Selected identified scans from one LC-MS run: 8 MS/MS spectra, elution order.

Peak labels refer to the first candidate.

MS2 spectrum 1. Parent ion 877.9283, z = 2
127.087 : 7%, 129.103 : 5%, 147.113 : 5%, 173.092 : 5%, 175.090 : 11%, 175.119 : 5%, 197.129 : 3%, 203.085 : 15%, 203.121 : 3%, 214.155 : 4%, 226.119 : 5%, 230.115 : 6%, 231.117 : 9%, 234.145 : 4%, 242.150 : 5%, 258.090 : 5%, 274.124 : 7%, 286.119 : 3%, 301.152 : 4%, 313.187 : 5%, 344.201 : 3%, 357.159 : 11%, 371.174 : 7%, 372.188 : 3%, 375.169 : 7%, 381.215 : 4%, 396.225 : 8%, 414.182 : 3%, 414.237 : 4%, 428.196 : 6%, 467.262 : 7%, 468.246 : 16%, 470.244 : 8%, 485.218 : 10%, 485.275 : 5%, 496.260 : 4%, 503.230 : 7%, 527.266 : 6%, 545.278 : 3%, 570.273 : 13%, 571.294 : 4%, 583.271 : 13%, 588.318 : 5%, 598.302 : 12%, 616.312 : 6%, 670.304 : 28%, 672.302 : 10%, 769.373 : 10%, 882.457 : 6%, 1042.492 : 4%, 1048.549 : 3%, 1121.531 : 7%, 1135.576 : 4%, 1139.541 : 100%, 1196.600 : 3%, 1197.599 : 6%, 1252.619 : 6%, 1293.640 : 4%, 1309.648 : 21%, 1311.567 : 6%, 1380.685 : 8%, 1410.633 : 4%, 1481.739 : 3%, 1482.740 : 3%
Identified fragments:
1139.541,y10
670.304,y6
1309.648,y12
468.246,y4
203.085,b2
570.273,y10++
583.271,y5
598.302,b7-H2O
175.090,a2
357.159,b4-H2O
769.373,y7
485.218,b6-H2O
672.302,internal PC[+57.0215]LVSN[+0.9840]
1380.685,y13
470.244,internal PC[+57.0215]LV
274.124,b3
375.169,b4
503.230,b6
1121.531,y10-H2O
371.174,internal LPC[+57.0215]
428.196,b5-H2O
1252.619,y11
616.312,b7
230.115,internal TAG
882.457,y8
242.150,internal AGL
129.103,y1-H2O
588.318,a7
147.113,y1
173.092,internal AT
258.090,internal PC[+57.0215]
1042.492,y9
234.145,y2
381.215,y3
301.152,internal ATAG
1482.740,y14 isotope
1481.739,y14
Top candidate: AMATAGLPC[+57.0215]LVSN[+0.9840]SFSK
How sure: secure

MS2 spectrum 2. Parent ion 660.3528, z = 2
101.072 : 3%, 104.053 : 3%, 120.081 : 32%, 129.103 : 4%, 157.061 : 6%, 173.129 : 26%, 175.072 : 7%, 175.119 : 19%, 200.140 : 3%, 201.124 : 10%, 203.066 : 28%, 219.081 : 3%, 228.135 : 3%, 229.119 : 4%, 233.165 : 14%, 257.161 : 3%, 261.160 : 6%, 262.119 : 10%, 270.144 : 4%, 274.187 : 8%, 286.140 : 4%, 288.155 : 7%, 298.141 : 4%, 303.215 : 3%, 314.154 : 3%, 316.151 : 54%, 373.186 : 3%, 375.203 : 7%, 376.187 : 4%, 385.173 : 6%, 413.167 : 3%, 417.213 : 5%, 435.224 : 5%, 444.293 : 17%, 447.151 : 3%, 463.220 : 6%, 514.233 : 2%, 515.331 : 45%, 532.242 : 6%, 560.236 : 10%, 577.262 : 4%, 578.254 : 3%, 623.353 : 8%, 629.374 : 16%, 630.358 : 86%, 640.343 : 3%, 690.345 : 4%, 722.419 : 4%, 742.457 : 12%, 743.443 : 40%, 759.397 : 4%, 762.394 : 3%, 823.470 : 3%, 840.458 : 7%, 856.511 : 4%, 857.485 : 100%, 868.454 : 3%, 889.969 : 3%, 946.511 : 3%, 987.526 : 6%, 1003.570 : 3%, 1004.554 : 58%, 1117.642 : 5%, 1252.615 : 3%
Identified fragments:
857.485,y8
630.358,y6
1004.554,y9
316.151,b3
515.331,y5
743.443,y7
120.081,immonium F
203.066,b2
175.119,y1
444.293,y4
233.165,internal LF-CO
560.236,b5-NH3
201.124,internal DL-CO
262.119,internal FN
274.187,y2
288.155,a3
375.203,internal LFN
175.072,a2
840.458,y8-NH3
261.160,internal LF
987.526,y9-NH3
463.220,b4
1117.642,y10
435.224,a4
577.262,b5
298.141,b3-H2O
690.345,b6
376.187,internal DLF
229.119,internal DL
200.140,internal NI-CO
228.135,internal NI
257.161,y2-NH3
Top candidate: SDLFNIN[+0.9840]AGIVR
How sure: secure

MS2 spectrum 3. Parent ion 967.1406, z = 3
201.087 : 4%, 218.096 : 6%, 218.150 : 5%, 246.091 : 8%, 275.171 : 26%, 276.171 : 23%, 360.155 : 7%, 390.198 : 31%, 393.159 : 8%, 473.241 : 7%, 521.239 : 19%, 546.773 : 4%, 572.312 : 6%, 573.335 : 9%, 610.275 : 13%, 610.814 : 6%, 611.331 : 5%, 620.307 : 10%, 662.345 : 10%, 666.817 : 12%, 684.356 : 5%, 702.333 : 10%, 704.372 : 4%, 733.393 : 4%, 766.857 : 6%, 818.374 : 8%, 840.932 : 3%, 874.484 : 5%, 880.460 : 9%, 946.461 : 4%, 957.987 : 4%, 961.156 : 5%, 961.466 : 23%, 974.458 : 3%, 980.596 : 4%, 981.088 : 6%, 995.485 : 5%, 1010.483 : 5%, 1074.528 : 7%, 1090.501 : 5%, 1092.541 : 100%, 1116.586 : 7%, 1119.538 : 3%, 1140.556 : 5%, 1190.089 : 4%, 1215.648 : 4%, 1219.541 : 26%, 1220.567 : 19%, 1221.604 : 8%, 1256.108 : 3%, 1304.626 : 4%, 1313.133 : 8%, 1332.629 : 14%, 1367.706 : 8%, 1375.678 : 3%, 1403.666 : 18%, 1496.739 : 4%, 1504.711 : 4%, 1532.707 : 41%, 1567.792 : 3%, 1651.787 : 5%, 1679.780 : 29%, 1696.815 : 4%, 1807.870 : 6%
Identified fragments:
1092.541,y10
1532.707,b13
390.198,y4
1679.780,b14
275.171,y3
1219.541,b10
276.171,internal FK
961.466,b8
521.239,y5
1403.666,b12
1332.629,b11
610.275,b10++
666.817,b11++
662.345,b5
702.333,b12++
620.307,y6
880.460,y8
1367.706,y12
1313.133,b22++
393.159,b3
246.091,b2
1074.528,y10-H2O
360.155,internal PDF
473.241,internal PDFI
1807.870,b15
218.096,a2
766.857,b13++
572.312,internal PDFIV
218.150,y2
1090.501,b9
1651.787,a14
684.356,y12++
995.485,y9
1010.483,b17++
1140.556,b19++
1496.739,y13
1190.089,b20++
546.773,y10++
1504.711,a13
733.393,y7
1304.626,a11
201.087,internal AE
1119.538,y20++
1567.792,y14
1375.678,a12
840.932,y15++
Top candidate: NMFIRPSDEELAEFKPDFIVMN[+0.9840]GAK
How sure: secure

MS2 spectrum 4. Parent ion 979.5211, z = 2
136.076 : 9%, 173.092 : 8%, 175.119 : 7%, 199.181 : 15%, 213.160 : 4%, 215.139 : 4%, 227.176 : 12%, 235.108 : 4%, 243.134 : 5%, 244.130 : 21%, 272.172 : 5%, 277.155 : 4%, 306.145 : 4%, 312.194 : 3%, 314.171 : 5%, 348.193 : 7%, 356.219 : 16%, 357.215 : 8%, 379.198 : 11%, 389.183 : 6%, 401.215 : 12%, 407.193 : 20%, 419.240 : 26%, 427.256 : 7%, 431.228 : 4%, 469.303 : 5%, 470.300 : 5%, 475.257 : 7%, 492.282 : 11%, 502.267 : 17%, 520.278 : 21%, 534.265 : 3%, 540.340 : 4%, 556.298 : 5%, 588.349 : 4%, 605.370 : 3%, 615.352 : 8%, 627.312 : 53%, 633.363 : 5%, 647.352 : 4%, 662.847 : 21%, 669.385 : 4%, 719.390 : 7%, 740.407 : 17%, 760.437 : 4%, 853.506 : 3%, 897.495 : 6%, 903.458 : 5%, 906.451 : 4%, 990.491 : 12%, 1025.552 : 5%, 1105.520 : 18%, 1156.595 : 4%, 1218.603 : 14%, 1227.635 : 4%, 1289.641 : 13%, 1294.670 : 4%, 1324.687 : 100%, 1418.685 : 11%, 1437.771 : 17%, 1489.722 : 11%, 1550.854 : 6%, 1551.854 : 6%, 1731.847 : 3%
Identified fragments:
1324.687,y11
419.240,y3
520.278,b5
244.130,b3
662.847,y11++
407.193,b4
1437.771,y12
502.267,b5-H2O
199.181,internal LL-CO
227.176,internal LL
379.198,a4
492.282,a5
136.076,immonium Y
173.092,b2
615.352,b6-H2O
175.119,y1
719.390,y12++
348.193,internal AYL
389.183,b4-H2O
897.495,y7
1551.854,y13 isotope
1550.854,y13
272.172,y2
633.363,b6
1025.552,y8
235.108,internal AY
1227.635,y10
1156.595,y9
277.155,internal YL
306.145,internal AAY
647.352,y5
760.437,y6
534.265,y4
605.370,a6
Top candidate: TAAYLLPAMQHLLDFPR via the M+1 peak
How sure: secure

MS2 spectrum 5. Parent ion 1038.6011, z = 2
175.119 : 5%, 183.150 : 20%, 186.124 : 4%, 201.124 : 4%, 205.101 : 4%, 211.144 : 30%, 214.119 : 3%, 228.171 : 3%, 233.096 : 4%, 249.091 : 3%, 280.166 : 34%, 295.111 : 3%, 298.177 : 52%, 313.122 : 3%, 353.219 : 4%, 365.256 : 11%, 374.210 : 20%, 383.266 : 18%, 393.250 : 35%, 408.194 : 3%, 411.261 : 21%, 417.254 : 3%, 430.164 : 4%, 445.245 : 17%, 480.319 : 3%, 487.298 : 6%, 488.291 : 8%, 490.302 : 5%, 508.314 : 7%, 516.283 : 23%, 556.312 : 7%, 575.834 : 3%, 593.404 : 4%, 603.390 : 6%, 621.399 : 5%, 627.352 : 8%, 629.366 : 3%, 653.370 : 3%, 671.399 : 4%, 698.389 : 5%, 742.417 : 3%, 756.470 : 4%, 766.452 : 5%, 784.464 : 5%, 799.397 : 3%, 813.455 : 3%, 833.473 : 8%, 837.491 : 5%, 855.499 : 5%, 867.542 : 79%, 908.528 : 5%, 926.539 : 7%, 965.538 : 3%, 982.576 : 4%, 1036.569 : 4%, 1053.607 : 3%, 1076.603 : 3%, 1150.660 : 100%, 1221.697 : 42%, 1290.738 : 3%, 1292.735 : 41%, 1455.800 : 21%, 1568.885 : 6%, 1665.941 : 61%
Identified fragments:
1150.660,y11
867.542,y8
1665.941,y16
298.177,b3
1221.697,y12
1292.735,y13
393.250,b4-H2O
280.166,b3-H2O
211.144,b2
516.283,internal PLYAA
1455.800,y14
411.261,b4
183.150,a2
374.210,internal PLY
383.266,a4
445.245,internal PLYA
833.473,y16++
926.539,b9
508.314,b5
1568.885,y15
603.390,b6-H2O
487.298,y4
784.464,b7
908.528,b9-H2O
490.302,b5-H2O
855.499,b8
766.452,b7-H2O
837.491,b8-H2O
175.119,y1
621.399,b6
756.470,a7
593.404,a6
982.576,y9
201.124,internal LS
1053.607,y10
575.834,y11++
965.538,y9-NH3
480.319,a5
Top candidate: PLSLPLYAAPADPVALLAQR
How sure: secure

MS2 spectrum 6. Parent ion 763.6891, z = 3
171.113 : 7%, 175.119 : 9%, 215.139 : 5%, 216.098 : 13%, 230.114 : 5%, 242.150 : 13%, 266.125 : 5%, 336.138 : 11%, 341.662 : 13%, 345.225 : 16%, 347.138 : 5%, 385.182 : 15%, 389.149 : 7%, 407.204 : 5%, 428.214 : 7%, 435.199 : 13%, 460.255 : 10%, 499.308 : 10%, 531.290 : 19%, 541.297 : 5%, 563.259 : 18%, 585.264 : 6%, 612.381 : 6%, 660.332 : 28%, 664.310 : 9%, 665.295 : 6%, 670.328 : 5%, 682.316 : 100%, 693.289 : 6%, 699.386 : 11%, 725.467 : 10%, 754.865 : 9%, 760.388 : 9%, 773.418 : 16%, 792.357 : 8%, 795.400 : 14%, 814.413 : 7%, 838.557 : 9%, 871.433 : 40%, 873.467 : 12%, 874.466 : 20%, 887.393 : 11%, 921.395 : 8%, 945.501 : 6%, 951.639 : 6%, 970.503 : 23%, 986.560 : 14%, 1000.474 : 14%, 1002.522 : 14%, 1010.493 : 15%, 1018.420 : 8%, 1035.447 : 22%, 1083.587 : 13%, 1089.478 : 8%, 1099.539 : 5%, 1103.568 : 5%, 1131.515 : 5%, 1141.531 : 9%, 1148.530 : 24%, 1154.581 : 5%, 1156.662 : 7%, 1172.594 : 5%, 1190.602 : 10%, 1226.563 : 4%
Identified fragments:
682.316,y6
1148.530,b10
1035.447,b9
563.259,internal PAEHQ
1010.493,y9
385.182,y3
795.400,y7
341.662,y6++
435.199,internal PAEH
336.138,b3
664.310,y6-H2O
1141.531,y10
921.395,b8
1018.420,b9-NH3
792.357,b7
665.295,y6-NH3
585.264,y5
693.289,b6
347.138,internal MSQ
230.114,y2-H2O
Top candidate: MGFIEDVENIMSQIPAEHQT
How sure: secure

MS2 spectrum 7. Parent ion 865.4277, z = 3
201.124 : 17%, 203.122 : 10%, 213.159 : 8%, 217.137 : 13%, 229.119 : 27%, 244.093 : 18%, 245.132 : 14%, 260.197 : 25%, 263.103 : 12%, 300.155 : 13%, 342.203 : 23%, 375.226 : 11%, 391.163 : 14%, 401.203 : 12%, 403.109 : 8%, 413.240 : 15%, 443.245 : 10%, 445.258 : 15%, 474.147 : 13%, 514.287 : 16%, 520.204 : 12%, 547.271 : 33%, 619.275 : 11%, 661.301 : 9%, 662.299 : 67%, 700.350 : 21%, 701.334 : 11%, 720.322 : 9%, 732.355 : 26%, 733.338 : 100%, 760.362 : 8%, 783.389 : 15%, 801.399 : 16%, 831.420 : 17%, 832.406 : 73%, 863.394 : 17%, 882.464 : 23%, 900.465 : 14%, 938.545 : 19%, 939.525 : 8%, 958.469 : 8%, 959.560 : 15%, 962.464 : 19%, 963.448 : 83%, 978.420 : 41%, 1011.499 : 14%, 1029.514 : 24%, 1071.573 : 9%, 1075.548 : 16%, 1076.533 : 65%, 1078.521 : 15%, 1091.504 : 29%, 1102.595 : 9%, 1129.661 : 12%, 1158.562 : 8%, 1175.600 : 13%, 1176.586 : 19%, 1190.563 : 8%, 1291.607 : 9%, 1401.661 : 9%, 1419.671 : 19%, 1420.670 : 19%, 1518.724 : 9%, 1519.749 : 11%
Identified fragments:
733.338,y7
963.448,y9
832.406,y8
662.299,y6
1076.533,y10
547.271,y5
1091.504,y20++
229.119,b2
260.197,y2
1029.514,b10
342.203,b3
882.464,b9-H2O
700.350,b7
1420.670,b13 isotope
1176.586,b11
1419.671,b13
244.093,internal DQ
201.124,a2
801.399,b8
514.287,b5
413.240,b4
783.389,y14++
391.163,internal FDQ
900.465,b9
1011.499,b10-H2O
245.132,internal LM
1175.600,y11
300.155,internal DIA
217.137,internal LM-CO
520.204,internal EFDQ
263.103,internal FD
401.203,internal DIAT
375.226,y3
1519.749,b14 isotope
701.334,y13-NH3++
1518.724,b14
1291.607,b12
1401.661,b13-H2O
403.109,internal N[+0.9840]GDD
213.159,internal VL
1158.562,b11-H2O
Top candidate: LDIATGETVEFDQVLMVAN[+0.9840]GDDIK
How sure: secure

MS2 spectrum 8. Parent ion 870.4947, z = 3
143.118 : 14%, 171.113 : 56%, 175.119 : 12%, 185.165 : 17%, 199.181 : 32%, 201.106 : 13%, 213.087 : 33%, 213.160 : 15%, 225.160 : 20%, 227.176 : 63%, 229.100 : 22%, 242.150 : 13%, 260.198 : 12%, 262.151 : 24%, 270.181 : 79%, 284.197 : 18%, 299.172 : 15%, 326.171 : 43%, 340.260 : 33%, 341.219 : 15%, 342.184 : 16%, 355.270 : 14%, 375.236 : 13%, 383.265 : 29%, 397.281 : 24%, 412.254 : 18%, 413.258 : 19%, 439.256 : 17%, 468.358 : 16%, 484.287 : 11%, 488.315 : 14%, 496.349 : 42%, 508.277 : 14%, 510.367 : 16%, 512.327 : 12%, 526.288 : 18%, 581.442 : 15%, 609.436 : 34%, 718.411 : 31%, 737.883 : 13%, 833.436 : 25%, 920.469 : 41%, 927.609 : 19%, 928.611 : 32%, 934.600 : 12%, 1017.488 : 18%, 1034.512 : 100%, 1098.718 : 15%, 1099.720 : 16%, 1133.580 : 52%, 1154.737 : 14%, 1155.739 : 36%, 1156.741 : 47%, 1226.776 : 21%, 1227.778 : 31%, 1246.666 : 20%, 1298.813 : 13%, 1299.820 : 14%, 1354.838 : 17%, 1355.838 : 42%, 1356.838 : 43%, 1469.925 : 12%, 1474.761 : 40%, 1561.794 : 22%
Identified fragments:
1034.512,y9
270.181,internal LVG
227.176,b2
1133.580,y10
326.171,internal IPD
496.349,b5
920.469,y8
1474.761,y13
609.436,b6
340.260,b3
199.181,a2
718.411,y6
383.265,internal LLVG
833.436,y7
262.151,y2
1561.794,y14
1246.666,y11
526.288,internal PDIIS
1017.488,y9-NH3
439.256,internal IPDI
468.358,a5
342.184,internal PML
581.442,a6
488.315,y4
375.236,y3
737.883,y13++
175.119,y1
934.600,b9
Top candidate: LLLVGIPDIISPMLVNSDTELLSR via the M+1 peak
How sure: secure

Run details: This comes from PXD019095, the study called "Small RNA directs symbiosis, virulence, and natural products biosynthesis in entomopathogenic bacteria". Derived from Photorhabdus laumondii. Protease used: trypsin. The experiment used Q Exactive as its mass spectrometer.